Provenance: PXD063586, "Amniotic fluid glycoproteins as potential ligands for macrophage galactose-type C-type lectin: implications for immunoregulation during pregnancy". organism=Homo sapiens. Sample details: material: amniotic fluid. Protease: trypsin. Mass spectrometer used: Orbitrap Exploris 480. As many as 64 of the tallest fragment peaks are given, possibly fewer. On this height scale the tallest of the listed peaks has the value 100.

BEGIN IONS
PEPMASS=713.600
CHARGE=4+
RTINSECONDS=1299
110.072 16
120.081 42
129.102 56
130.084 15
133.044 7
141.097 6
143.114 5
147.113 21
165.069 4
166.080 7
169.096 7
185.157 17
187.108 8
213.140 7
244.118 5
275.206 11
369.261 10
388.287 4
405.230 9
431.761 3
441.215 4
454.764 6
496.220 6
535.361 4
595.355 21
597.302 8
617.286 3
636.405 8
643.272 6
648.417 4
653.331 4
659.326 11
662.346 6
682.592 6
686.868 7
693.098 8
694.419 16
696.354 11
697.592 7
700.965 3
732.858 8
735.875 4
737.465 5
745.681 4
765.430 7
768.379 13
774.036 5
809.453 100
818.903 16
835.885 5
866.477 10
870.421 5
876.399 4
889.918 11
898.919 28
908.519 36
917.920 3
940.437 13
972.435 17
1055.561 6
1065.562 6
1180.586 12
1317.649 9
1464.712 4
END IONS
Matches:
1. LVRPEVDVM(ox)C(cam)TAFHDNEE(cam)TFLKK: outside chance
2. LVRPEVDVM(ox)C(cam)TAFHDNE(cam)ETFLKK: outside chance
The fragments leave the site open.
Observed mass: 2850.371 Da
Ion assignments, assuming the first: {"immonium H": 110.072, "immonium F": 120.081, "y_1-H2O": 129.102, "y_1-NH3": 130.084, "immonium C(cam)": 133.044, "y_1": 147.113, "y_2": 275.206, "b_3": 369.261, "b_7 2+": 405.230, "b_8 2+": 454.764, "y_4": 535.361, "b_5": 595.355, "y_5": 636.405, "y_10 2+": 659.326, "b_6": 694.419, "y_11 2+": 732.858, "y_12 2+": 768.379, "b_7": 809.453, "y_13 2+": 818.903, "y_14-H2O 2+": 889.918, "y_14 2+": 898.919, "b_8": 908.519, "y_15-CH4SO 2+": 940.437, "y_15 2+": 972.435, "b_9": 1055.561, "y_8": 1065.562, "y_9": 1180.586, "y_10": 1317.649, "y_11": 1464.712}